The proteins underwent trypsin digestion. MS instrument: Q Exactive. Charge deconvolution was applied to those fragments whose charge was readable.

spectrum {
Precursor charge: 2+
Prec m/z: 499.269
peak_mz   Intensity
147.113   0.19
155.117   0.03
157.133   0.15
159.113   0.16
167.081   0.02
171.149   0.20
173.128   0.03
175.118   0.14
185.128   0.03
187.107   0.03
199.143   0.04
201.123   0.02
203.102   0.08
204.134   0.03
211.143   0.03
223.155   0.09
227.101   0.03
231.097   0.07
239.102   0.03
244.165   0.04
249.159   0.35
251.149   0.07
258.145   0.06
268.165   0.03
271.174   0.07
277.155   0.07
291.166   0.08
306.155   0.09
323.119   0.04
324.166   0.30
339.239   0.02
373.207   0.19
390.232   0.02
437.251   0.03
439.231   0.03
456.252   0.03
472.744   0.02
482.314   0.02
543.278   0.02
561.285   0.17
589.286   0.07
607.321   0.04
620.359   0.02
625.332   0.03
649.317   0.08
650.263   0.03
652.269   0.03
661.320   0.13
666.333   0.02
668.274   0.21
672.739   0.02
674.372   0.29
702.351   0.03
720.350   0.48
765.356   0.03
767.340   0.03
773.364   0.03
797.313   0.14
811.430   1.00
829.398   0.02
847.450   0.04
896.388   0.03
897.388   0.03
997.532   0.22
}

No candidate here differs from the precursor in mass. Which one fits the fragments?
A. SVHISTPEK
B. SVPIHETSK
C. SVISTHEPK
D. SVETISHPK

A, namely SVHISTPEK.

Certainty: 99%
Peak labels: 811.43 = y7, 324.17 = b3, 674.37 = y6, 997.53 = precursor, 147.11 = y1, 373.21 = y3, 561.29 = y5, 159.11 = a2, 223.16 = HI-CO internal, 306.16 = b3-H2O, 251.15 = HI internal, 258.15 = y2-H2O, 607.32 = b6-H2O, 227.10 = PE internal, 173.13 = IS-CO internal, 439.23 = HIST internal, 437.25 = b4, 625.33 = b6, 187.11 = b2, 543.28 = y5-H2O, 201.12 = IS internal